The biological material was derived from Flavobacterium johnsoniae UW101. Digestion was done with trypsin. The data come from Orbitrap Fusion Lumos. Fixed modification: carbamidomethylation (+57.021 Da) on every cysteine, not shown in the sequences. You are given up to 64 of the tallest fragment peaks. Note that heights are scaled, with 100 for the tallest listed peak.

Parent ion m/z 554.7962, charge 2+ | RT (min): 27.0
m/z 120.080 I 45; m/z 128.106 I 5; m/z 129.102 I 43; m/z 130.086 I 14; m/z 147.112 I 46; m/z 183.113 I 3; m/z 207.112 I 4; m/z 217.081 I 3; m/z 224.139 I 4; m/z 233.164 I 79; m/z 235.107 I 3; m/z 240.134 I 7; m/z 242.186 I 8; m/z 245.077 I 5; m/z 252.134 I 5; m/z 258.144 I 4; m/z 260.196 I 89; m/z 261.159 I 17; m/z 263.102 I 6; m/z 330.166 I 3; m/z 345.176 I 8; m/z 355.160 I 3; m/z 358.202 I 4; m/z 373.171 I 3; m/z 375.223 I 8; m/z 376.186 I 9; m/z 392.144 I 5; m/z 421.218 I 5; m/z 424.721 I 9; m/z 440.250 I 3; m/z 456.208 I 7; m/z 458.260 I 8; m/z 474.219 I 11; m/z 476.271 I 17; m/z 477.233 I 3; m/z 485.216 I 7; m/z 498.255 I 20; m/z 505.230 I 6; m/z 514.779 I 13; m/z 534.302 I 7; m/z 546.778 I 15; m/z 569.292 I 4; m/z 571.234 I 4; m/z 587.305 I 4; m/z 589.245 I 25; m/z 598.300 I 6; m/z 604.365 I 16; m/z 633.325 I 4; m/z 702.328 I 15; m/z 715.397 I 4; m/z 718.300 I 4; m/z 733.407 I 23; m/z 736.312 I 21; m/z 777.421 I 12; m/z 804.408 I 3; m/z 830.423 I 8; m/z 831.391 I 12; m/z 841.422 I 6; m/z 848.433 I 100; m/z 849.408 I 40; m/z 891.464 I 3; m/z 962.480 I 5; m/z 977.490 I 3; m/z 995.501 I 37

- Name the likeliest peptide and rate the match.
  LFDEKTDIK (secure, 99%)

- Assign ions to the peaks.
  120.080 immonium F, 129.102 y1-H2O, 130.086 y1-NH3, 147.112 y1, 217.081 TD internal, 233.164 a2, 235.107 FD-CO internal, 240.134 EK-H2O internal, 242.186 y2-H2O, 245.077 DE internal, 258.144 EK internal, 260.196 y2, 261.159 b2, 263.102 FD internal, 330.166 TDI internal, 345.176 KTD internal, 355.160 DEK-H2O internal, 373.171 DEK internal, 375.223 y3, 376.186 b3, 392.144 FDE internal, 424.721 y7^2, 458.260 y4-H2O, 474.219 DEKT internal, 476.271 y4, 477.233 a4, 498.255 y8^2, 505.230 b4, 604.365 y5, 633.325 b5, 715.397 y6-H2O, 733.407 y6, 830.423 y7-H2O, 831.391 b7-H2O, 848.433 y7, 962.480 b8, 977.490 y8-H2O, 995.501 y8

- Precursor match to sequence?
  Error -3.0 ppm vs. calculated m/z 554.7979.

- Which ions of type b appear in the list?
  b2, b3, b4, b5 and b8.

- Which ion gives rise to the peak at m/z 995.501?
  It is y8 at m/z 995.501: the last 8 residues (FDEKTDIK), charge 1+.